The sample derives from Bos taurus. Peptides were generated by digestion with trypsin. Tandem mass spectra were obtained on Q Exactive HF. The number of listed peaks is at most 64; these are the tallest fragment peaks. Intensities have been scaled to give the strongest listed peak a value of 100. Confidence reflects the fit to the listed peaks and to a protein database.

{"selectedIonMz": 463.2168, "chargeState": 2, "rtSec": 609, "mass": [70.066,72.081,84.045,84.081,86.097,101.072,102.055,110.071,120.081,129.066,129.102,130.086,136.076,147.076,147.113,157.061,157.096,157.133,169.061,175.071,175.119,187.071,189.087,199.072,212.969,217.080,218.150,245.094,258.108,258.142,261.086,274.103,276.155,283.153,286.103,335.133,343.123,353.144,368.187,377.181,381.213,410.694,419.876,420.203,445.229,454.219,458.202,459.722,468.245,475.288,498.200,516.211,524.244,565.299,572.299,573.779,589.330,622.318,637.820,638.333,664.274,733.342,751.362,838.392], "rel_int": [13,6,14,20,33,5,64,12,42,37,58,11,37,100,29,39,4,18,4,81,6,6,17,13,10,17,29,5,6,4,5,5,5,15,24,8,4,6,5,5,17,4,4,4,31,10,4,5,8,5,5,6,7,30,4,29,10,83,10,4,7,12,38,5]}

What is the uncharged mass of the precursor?
924.419 Da; that is (m/z − 1.00728) times 2.

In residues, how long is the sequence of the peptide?
Residue count: 9.

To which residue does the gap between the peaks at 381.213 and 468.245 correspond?
Spacing 87.032 -> serine (S), residue mass 87.032.

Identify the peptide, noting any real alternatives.
SSEGPSYAK - 0.99

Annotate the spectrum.
a2 147.076
y6 622.318
b2 175.071
E immonium 102.055
y1-H2O 129.102
b2-H2O 157.061
y7 751.362
Y immonium 136.076
y5 565.299
y2 218.150
y1 147.113
b3-H2O 286.103
K-NH3 immonium 84.081
internal SE 217.080
internal SE-CO 189.087
y3 381.213
y5^2+ 283.153
E-H2O immonium 84.045
P immonium 70.066
internal SE-H2O 199.072
y1-NH3 130.086
y4 468.245
internal EG 187.071
y8 838.392
internal SEG 274.103
b4-H2O 343.123
internal EG-H2O 169.061
y8-H2O^2+ 410.694

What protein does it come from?
Mitochondrial import inner membrane translocase subunit TIM50 (TIMM50, Q3SZB3), residues 58 to 66.